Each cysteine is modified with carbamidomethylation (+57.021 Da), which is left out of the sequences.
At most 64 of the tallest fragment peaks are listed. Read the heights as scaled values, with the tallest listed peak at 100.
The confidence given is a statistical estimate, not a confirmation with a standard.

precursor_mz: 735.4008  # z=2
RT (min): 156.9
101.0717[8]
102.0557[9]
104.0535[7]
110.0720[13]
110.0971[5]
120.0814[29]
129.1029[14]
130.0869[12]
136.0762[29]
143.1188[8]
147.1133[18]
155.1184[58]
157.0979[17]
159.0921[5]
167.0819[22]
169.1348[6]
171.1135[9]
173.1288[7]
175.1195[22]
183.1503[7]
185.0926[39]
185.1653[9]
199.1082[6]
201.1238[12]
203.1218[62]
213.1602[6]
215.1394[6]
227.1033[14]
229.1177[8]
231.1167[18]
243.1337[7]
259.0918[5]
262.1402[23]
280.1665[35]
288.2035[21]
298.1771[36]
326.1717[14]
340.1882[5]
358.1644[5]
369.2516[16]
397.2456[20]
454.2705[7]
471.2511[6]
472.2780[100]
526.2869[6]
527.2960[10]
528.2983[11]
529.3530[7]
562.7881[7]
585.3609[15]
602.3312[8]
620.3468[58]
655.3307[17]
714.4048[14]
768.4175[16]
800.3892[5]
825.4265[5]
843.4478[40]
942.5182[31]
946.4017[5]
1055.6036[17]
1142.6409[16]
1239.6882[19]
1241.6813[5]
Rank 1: VMPSLVEEIPLDK, 99%
Error: +1.6 ppm
Intensity explained: 69%
Source protein: Glucose-6-phosphate exchanger SLC37A4 (SLC37A4, O43826)
Position in protein: 34-46
Species: Homo sapiens
Precursor neutral mass: 1468.787 Da
What each peak is:
101.0717[8] unassigned
102.0557[9] E immonium
104.0535[7] M immonium
110.0720[13] unassigned
110.0971[5] unassigned
120.0814[29] unassigned
129.1029[14] y1-H2O
130.0869[12] y1-NH3
136.0762[29] unassigned
143.1188[8] unassigned
147.1133[18] y1
155.1184[58] unassigned
157.0979[17] int(PS-CO)
159.0921[5] unassigned
167.0819[22] int(PS-H2O)
169.1348[6] unassigned
171.1135[9] unassigned
173.1288[7] int(SL-CO)
175.1195[22] unassigned
183.1503[7] unassigned
185.0926[39] int(PS)
185.1653[9] int(LV-CO)
199.1082[6] unassigned
201.1238[12] int(SL)
203.1218[62] a2
213.1602[6] int(LV)
215.1394[6] int(EI-CO)
227.1033[14] unassigned
229.1177[8] int(VE)
231.1167[18] b2
243.1337[7] int(EI)
259.0918[5] int(EE)
262.1402[23] y2
280.1665[35] int(PSL-H2O)
288.2035[21] unassigned
298.1771[36] int(PSL)
326.1717[14] int(PLD)
340.1882[5] int(EIP)
358.1644[5] int(VEE)
369.2516[16] unassigned
397.2456[20] int(PSLV)
454.2705[7] y4-H2O
471.2511[6] unassigned
472.2780[100] y4
526.2869[6] int(PSLVE)
527.2960[10] unassigned
528.2983[11] unassigned
529.3530[7] unassigned
562.7881[7] unassigned
585.3609[15] y5
602.3312[8] unassigned
620.3468[58] y11(2+)
655.3307[17] int(PSLVEE)
714.4048[14] y6
768.4175[16] unassigned
800.3892[5] unassigned
825.4265[5] unassigned
843.4478[40] y7
942.5182[31] y8
946.4017[5] unassigned
1055.6036[17] y9
1142.6409[16] y10
1239.6882[19] y11
1241.6813[5] unassigned

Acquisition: The specimen is from Homo sapiens. Experimental condition: method: Q Exactive, LC-MS/MS. Peptide fragmentation: HCD.